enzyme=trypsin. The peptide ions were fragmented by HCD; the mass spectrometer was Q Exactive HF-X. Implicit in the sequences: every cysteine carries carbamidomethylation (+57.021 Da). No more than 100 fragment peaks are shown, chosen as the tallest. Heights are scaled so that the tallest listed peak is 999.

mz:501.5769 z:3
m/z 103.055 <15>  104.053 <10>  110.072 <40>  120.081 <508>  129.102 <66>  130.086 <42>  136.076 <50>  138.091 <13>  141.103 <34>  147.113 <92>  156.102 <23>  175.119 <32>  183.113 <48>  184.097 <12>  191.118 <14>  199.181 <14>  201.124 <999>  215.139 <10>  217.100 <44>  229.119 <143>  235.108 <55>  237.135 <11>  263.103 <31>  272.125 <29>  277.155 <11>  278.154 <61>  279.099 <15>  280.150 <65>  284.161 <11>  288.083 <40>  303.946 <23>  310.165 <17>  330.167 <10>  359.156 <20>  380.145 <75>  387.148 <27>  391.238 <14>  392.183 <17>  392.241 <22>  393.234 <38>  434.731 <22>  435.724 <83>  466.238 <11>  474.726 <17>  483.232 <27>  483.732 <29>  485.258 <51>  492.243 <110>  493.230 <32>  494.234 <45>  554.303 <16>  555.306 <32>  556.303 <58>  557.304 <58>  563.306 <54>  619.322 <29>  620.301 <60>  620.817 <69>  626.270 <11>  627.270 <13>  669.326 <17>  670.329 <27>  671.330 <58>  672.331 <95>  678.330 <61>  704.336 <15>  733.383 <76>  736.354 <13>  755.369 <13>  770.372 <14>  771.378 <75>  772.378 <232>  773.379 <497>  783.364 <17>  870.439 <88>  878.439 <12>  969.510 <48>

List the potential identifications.
FDDGVVHLCWVR, confident

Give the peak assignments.
- immonium H, 110.072
- immonium F, 120.081
- y1, 175.119
- a2, 235.108
- b2, 263.103
- internal DGV, 272.125
- internal DDG, 288.083
- internal DDGV, 387.148
- y6++, 435.724
- y7++, 485.258
- y9++, 563.306
- y4, 620.301
- y10++, 620.817
- y11-H2O++, 669.326
- y11++, 678.330
- y5, 733.383
- y6, 870.439
- y7, 969.510

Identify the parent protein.
Sphingosine kinase 2 (Sphk2, Q9JIA7), residues 525 to 536.

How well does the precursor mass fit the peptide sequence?
Theoretical m/z 501.5785; mass error -3.2 ppm.

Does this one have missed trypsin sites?
None were missed.

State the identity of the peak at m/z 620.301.
The peak at m/z 620.301 is y4: the last 4 residues (CWVR), charge 1+.